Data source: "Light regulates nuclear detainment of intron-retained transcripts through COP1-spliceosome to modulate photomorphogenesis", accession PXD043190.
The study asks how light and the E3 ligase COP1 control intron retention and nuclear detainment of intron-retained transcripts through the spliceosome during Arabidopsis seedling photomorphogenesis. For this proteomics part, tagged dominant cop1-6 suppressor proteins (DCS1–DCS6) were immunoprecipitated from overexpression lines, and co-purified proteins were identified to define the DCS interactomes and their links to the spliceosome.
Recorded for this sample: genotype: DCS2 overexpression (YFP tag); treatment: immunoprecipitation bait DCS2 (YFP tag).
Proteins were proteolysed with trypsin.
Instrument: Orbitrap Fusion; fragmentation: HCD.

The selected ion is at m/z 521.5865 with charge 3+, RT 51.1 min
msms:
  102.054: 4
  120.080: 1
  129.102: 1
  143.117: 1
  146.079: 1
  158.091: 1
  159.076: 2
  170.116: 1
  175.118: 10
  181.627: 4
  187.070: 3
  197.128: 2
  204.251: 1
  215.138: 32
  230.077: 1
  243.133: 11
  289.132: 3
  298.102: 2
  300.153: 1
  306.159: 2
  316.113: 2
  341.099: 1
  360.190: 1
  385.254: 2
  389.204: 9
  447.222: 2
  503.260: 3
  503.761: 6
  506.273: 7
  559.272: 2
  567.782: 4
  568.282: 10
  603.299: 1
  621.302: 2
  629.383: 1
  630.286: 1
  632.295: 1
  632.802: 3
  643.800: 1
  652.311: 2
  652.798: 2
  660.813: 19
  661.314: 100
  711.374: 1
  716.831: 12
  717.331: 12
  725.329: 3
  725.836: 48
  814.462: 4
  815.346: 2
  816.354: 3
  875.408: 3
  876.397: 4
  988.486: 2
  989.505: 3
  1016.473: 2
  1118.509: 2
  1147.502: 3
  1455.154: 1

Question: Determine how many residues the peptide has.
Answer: The peptide has 13 residues.

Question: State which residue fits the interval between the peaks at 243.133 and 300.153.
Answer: gap=57.020; residue=glycine (G); residue mass=57.021

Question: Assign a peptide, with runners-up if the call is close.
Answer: LEGEEIDRDSIMR, high

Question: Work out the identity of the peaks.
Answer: {"215.14": "a2", "660.81": "y11²⁺", "717.33": "y12-NH3²⁺ iso1", "716.83": "y12-NH3²⁺", "243.13": "b2", "175.12": "y1", "389.20": "y6²⁺", "506.27": "y4", "567.78": "y9²⁺", "102.05": "Imm-E", "725.33": "y12²⁺", "503.26": "y8²⁺", "875.41": "y7-NH3", "289.13": "y2-NH3", "621.30": "y5", "316.11": "EGE internal", "306.16": "y2", "298.10": "EGE-H2O internal", "988.49": "y8-NH3", "559.27": "y9-NH3²⁺", "632.30": "y10²⁺", "300.15": "b3", "603.30": "y5-H2O", "158.09": "y1-NH3"}

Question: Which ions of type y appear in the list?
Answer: y1, y2, y4, y5, y6, y8, y9, y10, y11 and y12.

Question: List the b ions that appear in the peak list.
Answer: b2 and b3.

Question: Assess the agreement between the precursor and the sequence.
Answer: Referenced to the computed m/z of 521.5875, the error is -1.9 ppm.

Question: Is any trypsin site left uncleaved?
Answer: n = 1; after R8.